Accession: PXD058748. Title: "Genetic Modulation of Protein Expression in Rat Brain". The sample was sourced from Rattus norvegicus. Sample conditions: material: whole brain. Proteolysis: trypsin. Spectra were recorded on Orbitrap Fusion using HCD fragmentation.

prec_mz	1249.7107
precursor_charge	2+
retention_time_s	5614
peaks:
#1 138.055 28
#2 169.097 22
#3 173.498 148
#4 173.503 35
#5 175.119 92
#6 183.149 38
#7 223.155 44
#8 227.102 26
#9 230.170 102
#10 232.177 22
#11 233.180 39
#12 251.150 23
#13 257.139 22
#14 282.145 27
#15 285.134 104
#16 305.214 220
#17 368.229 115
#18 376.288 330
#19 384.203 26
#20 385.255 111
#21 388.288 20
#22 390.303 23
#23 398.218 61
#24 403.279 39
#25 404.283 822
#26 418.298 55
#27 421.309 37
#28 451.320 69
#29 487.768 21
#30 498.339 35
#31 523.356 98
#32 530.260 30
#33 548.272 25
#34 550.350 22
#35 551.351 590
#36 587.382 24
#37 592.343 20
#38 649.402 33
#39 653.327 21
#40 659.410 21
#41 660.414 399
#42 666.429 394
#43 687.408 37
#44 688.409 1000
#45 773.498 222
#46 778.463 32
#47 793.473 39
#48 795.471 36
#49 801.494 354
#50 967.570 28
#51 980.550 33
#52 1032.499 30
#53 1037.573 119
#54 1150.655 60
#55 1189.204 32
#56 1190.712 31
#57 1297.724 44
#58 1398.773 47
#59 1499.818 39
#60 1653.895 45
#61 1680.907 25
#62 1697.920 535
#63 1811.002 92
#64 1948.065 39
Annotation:
* 169.097 = int. PA
* 175.119 = y1
* 223.155 = int. HL-CO
* 227.102 = int. EP
* 251.150 = int. HL
* 257.139 = int. FH-CO
* 285.134 = int. FH
* 305.214 = whole tag
* 368.229 = y3-NH3
* 376.288 = a1
* 385.255 = y3
* 398.218 = int. FHL
* 404.283 = b1
* 498.339 = y4
* 523.356 = a2
* 548.272 = int. PTTTF
* 551.351 = b2
* 649.402 = y6-NH3
* 660.414 = a3
* 666.429 = y6
* 688.409 = b3
* 773.498 = a4
* 795.471 = y7
* 801.494 = b4
* 980.550 = y9
* 1037.573 = y10
* 1150.655 = y11
* 1297.724 = y12
* 1398.773 = y13
* 1499.818 = y14
* 1680.907 = y16-NH3
* 1697.920 = y16
* 1811.002 = y17
* 1948.065 = y18
Likeliest peptide: [+304.2071]-VFHLPTTTFIGGQEPALPLR
Certainty: 0.99
Next best: none
Molecular formula: C111[13C]7H185N27[15N]2O30 | Error: +2.0 ppm | Explained intensity: 84% | Bonds covered: 15 of 19 | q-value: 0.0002 | From protein: 2-oxoglutarate dehydrogenase complex component E1 (Ogdh, Q5XI78) | Residues: 185-204 | Organism: Rattus norvegicus | Residues the ladder does not order: P5-T6, G12-Q13, P15-A16, P18-L19